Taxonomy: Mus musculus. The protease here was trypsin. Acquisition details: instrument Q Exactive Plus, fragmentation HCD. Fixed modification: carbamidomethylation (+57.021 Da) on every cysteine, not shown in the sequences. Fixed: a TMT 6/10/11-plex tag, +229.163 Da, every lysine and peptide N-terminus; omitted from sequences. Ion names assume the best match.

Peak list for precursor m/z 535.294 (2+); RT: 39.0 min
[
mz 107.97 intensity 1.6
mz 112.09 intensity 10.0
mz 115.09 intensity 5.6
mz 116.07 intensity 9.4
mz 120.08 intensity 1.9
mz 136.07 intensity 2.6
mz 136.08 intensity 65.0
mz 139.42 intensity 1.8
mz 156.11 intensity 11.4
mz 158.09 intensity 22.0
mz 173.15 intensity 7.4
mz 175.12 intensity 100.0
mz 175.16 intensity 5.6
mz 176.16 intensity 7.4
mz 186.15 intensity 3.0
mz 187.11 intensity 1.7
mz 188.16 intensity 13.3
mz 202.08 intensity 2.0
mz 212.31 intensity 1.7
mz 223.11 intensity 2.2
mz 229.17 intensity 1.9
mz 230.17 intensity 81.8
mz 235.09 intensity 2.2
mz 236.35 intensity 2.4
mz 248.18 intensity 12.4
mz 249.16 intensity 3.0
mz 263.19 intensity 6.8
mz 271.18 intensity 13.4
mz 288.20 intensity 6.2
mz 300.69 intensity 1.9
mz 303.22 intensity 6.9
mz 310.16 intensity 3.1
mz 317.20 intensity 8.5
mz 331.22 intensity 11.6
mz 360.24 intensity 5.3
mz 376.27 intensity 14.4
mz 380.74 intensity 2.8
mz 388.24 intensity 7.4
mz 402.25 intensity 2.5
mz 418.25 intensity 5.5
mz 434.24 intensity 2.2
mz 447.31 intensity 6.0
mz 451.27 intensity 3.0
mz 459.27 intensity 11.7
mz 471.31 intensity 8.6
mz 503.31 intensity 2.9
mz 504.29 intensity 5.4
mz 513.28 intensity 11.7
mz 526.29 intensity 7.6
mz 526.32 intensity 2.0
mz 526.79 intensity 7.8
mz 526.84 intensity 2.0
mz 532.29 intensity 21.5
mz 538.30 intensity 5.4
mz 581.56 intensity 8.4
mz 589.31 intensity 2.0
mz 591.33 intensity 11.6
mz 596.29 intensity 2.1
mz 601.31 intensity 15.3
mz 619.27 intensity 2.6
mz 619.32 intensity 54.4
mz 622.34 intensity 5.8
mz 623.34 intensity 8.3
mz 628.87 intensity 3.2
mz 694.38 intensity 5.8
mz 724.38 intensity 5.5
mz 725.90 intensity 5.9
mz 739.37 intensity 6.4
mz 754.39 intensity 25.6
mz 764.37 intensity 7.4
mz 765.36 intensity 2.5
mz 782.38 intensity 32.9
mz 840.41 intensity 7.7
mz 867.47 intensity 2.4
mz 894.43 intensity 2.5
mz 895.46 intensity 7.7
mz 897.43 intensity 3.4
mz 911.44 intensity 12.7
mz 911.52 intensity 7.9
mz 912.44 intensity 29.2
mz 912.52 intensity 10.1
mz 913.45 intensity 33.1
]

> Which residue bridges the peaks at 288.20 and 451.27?
Subtraction gives 163.07, which matches the residue mass of tyrosine (Y) (163.06).

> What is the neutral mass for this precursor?
The expression (m/z − 1.00728) × 2 evaluates to 1068.573 Da.

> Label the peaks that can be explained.
112.09 imm(R-NH3) | 136.08 imm(Y) | 158.09 y1-NH3 | 175.12 y1 | 202.08 internal SN | 230.17 intact tag | 271.18 y2-NH3 | 288.20 y2 | 303.22 a1 | 331.22 b1 | 418.25 b2 | 434.24 y3-NH3 | 451.27 y3 | 504.29 a3 | 526.29 p-H2O^2 | 526.79 p-NH3^2 | 532.29 b3 | 538.30 y4 | 591.33 a4 | 601.31 b4-H2O | 619.32 b4 | 739.37 y6 | 754.39 a5 | 764.37 b5-H2O | 765.36 b5-NH3 | 782.38 b5 | 867.47 a6 | 895.46 b6

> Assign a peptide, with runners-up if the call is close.
TSNSYLR
Est. probability: 0.99

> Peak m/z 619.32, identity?
m/z 619.32 is labelled b4, which refers to the first 4 residues (TSNS), charge 1+.

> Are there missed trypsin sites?
The peptide contains none.

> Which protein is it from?
AP-1 complex subunit gamma-1 (Ap1g1, P22892), residues 148 to 154.